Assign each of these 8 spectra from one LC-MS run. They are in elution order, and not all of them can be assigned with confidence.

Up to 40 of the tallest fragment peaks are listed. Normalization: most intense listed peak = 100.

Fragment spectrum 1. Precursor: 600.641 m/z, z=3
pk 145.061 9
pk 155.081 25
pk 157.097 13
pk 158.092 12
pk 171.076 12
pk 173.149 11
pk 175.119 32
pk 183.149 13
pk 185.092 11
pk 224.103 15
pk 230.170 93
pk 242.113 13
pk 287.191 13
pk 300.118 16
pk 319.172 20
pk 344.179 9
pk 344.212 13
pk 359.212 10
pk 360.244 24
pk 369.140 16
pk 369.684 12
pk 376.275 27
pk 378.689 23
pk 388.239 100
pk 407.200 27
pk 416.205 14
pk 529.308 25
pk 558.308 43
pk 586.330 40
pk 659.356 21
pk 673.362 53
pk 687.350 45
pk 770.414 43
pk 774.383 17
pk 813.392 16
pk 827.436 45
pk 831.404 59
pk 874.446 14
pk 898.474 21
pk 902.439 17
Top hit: [TMT6plex]-GTP[Oxidation]GESGAAGPSGPIGSR - 75%
Labelled peaks: 145.06 [SG internal], 155.08 [GP internal], 157.10 [PS-CO internal], 158.09 [y1-NH3], 171.08 [P[Oxidation]G internal], 175.12 [y1], 185.09 [PS internal], 224.10 [GPS-H2O internal], 230.17 [intact tag], 242.11 [GPS internal], 287.19 [b1], 300.12 [P[Oxidation]GE internal], 319.17 [y3], 360.24 [a2], 388.24 [b2], 529.31 [y5], 558.31 [b4], 586.33 [y6], 659.36 [a5], 673.36 [y7], 687.35 [b5], 770.41 [y8], 774.38 [b6], 813.39 [b7-H2O], 827.44 [y9], 831.40 [b7], 874.45 [a8], 898.47 [y10], 902.44 [b8]

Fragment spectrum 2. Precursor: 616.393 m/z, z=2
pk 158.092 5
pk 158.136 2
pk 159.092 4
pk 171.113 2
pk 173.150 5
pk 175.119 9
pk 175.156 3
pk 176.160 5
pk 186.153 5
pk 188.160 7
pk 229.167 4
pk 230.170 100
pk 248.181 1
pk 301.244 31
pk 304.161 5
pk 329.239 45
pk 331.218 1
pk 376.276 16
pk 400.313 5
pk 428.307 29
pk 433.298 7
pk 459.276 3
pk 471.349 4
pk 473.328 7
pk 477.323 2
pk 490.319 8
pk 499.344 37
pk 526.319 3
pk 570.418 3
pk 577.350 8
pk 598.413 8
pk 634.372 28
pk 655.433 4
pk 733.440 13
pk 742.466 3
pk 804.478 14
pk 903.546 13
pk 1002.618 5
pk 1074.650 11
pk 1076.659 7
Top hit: [TMT6plex]-VVAVGSGGK[TMT6plex] - 99%
Labelled peaks: 171.11 [VA internal], 230.17 [intact tag], 301.24 [a1], 329.24 [b1], 376.28 [y1], 400.31 [a2], 428.31 [b2], 433.30 [y2], 471.35 [a3], 490.32 [y3], 499.34 [b3], 570.42 [a4], 577.35 [y4], 598.41 [b4], 634.37 [y5], 655.43 [b5], 733.44 [y6], 742.47 [b6], 804.48 [y7], 903.55 [y8]

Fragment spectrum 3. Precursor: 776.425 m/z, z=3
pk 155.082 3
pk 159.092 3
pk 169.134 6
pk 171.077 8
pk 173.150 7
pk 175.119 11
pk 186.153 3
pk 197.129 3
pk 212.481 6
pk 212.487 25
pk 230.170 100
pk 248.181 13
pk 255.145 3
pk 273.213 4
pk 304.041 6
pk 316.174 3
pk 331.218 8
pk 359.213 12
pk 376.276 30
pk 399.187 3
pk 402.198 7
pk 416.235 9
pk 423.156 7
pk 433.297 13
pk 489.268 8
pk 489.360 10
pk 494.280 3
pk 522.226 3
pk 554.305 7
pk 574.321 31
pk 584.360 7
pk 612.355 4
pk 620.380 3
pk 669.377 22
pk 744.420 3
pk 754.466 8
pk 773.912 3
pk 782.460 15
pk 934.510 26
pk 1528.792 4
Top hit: [TMT6plex]-EGPVGLP[Oxidation]GIDGRP[Oxidation]GPIGPAGPR - 35%
Labelled peaks: 175.12 [y1], 230.17 [intact tag], 255.15 [y2-NH3], 331.22 [a1], 359.21 [b1], 399.19 [P[Oxidation]GID internal], 416.24 [b2], 554.31 [y6], 574.32 [y12++], 584.36 [a4], 612.36 [b4], 669.38 [b5], 754.47 [a6], 773.91 [b14-NH3++], 782.46 [b6], 934.51 [y10], 1528.79 [y16-NH3]

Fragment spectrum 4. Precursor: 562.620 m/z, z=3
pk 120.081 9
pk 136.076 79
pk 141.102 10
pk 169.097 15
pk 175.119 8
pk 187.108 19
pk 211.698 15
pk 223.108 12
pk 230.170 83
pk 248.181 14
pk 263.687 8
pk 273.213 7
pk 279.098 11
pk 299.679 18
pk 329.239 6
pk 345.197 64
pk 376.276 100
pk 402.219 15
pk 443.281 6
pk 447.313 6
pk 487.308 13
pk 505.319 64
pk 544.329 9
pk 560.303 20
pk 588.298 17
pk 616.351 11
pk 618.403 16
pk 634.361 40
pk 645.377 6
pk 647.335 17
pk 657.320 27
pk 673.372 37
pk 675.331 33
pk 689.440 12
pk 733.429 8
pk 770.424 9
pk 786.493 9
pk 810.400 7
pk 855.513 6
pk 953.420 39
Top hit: [TMT6plex]-N[Deamidated]GWSYDVEEK[TMT6plex] - 99%
Labelled peaks: 136.08 [immonium Y], 230.17 [intact tag], 279.10 [YD internal], 345.20 [b1], 376.28 [y1], 402.22 [b2], 487.31 [y2-H2O], 505.32 [y2], 560.30 [a3], 588.30 [b3], 616.35 [y3-H2O], 634.36 [y3], 647.34 [a4], 657.32 [b4-H2O], 675.33 [b4], 733.43 [y4], 953.42 [b6]

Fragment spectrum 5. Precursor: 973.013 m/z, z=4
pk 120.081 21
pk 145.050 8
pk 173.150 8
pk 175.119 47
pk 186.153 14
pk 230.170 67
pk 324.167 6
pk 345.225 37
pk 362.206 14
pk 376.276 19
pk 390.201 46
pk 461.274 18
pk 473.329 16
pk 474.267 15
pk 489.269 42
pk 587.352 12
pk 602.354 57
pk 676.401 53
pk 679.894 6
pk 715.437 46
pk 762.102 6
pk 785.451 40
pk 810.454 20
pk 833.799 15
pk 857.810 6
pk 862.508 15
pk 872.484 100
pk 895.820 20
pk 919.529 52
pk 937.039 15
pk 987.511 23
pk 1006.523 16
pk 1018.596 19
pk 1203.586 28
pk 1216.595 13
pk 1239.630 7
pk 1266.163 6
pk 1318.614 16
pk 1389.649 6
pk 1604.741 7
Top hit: [TMT6plex]-C[Carbamidomethyl]VLIFGVPSRVPK[TMT6plex]DEQGSAADSEDSPTIEAVR selected as M+1 - 98%
Labelled peaks: 120.08 [immonium F], 175.12 [y1], 230.17 [intact tag], 345.23 [y3], 362.21 [a1], 390.20 [b1], 461.27 [a2], 474.27 [y4], 489.27 [b2], 587.35 [y5], 602.35 [b3], 676.40 [b14+++], 679.89 [b10++], 715.44 [b4], 762.10 [b16+++], 785.45 [y7], 833.80 [b19+++], 862.51 [b5], 872.48 [y8], 895.82 [b21+++], 919.53 [b6], 987.51 [y9], 1018.60 [b7], 1203.59 [y11], 1318.61 [y12], 1389.65 [y13], 1604.74 [y16]

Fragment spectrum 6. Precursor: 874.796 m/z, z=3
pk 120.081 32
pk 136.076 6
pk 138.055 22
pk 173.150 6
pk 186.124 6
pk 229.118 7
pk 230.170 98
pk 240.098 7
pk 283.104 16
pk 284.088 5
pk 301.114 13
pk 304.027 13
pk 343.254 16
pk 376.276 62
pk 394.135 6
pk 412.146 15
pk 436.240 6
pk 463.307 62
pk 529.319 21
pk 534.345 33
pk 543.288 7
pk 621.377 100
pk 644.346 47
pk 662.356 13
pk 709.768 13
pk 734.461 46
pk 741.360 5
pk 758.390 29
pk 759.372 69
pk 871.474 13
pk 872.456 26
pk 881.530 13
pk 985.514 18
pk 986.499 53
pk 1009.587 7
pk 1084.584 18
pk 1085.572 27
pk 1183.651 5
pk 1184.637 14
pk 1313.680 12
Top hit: [TMT6plex]-LGEDNIN[Deamidated]VVEGNEQFISASK[TMT6plex] - 80%; or [TMT6plex]-LGEDN[Deamidated]INVVEGNEQFISASK[TMT6plex] - 20%
The fragments leave the site open.
Labelled peaks under the best match: 120.08 [immonium F], 229.12 [IN[Deamidated] internal], 230.17 [intact tag], 283.10 [EGN-H2O internal], 301.11 [EGN internal], 343.25 [b1], 376.28 [y1], 463.31 [y2], 529.32 [b3], 534.35 [y3], 621.38 [y4], 644.35 [b4], 734.46 [y5], 741.36 [b5-NH3], 758.39 [b5], 871.47 [b6], 881.53 [y6], 986.50 [b7], 1009.59 [y7], 1085.57 [b8], 1184.64 [b9], 1313.68 [b10]

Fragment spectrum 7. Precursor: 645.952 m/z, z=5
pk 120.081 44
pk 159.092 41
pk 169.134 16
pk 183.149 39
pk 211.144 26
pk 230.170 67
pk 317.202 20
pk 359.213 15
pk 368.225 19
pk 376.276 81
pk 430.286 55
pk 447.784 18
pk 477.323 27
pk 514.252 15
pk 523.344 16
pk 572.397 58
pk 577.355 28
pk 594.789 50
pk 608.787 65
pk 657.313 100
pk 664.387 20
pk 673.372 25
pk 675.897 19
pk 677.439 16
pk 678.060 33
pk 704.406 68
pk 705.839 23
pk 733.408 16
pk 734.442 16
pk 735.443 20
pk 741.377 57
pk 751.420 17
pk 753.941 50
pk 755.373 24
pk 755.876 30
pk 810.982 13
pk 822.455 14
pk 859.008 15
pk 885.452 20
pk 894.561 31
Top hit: [TMT6plex]-SLFSSAENEPPVPLVGNWRPPQPVK[TMT6plex] plus a sodium ion in place of a proton (+21.982 Da), site not determined - 90%
Labelled peaks: 120.08 [immonium F], 159.09 [immonium W], 183.15 [PL-CO internal], 211.14 [PL internal], 230.17 [intact tag], 317.20 [b1], 376.28 [y1], 430.29 [b2], 447.78 [y6++], 514.25 [GNWR internal], 572.40 [y3], 577.36 [b3], 664.39 [b4], 675.90 [y9++], 704.41 [y10++], 733.41 [b5-H2O], 751.42 [b5], 753.94 [y11++], 822.46 [b6], 859.01 [y13++], 894.56 [y6]

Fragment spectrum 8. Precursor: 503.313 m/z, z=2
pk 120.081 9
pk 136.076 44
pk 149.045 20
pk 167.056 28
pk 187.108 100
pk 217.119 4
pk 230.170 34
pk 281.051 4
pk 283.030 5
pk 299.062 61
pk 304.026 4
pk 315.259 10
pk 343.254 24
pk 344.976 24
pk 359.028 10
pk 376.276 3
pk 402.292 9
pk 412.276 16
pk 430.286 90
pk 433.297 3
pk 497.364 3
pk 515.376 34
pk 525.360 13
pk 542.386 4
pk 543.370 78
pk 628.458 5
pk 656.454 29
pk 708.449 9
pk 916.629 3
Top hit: [TMT6plex]-LSILYPA - 95%
Labelled peaks: 136.08 [immonium Y], 187.11 [y2], 230.17 [intact tag], 315.26 [a1], 343.25 [b1], 402.29 [a2], 412.28 [b2-H2O], 430.29 [b2], 515.38 [a3], 525.36 [b3-H2O], 543.37 [b3], 628.46 [a4], 656.45 [b4]

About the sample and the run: The sample was obtained from Mus musculus. Mice were colonized from birth with the minimal microbiota Oligo-MM with or without Extibacter muris and fed a low-fat or high-fat diet for eight weeks. Liver proteomes were measured by TMT-labelled untargeted proteomics to assess the effect of E. muris colonization. Liver lysed in urea/CHAPS buffer, desalted, TMT-10-plex labelled; nano-UPLC (C18, 150 min gradient) on Q Exactive HF; search against mouse UniProt in ProteomeDiscoverer 2.2. Sample conditions: material: liver. Proteolysis was carried out with trypsin. The mass spectrometer was Q Exactive HF.